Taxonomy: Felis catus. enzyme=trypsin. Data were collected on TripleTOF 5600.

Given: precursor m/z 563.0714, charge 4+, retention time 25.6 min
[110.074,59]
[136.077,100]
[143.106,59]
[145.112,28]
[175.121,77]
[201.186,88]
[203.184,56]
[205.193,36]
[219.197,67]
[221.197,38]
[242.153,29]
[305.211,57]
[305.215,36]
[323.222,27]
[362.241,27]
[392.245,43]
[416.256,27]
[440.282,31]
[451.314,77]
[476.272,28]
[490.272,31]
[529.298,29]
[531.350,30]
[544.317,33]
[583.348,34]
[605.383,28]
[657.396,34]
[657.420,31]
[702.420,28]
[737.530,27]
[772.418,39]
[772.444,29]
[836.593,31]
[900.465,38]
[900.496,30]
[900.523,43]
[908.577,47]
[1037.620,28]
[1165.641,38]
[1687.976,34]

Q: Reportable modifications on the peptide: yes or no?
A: Reportable modification: yes; an iTRAQ 8-plex tag on the N-terminus and an iTRAQ 8-plex tag on K3.

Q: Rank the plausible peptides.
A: (itraq8)-GNK(itraq8)EQALQDLQLQR
ID confidence: almost certain
Competing matches: -

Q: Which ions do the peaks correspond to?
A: 175.121 is y1 | 305.211 is whole tag | 362.241 is b1 | 416.256 is y3 | 476.272 is b2 | 544.317 is y4 | 583.348 is b5^2+ | 657.396 is y5 | 772.444 is y6 | 900.496 is y7 | 908.577 is b3 | 1037.620 is b4 | 1687.976 is b10-H2O

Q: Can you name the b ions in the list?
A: b1, b2, b3, b4 and b5.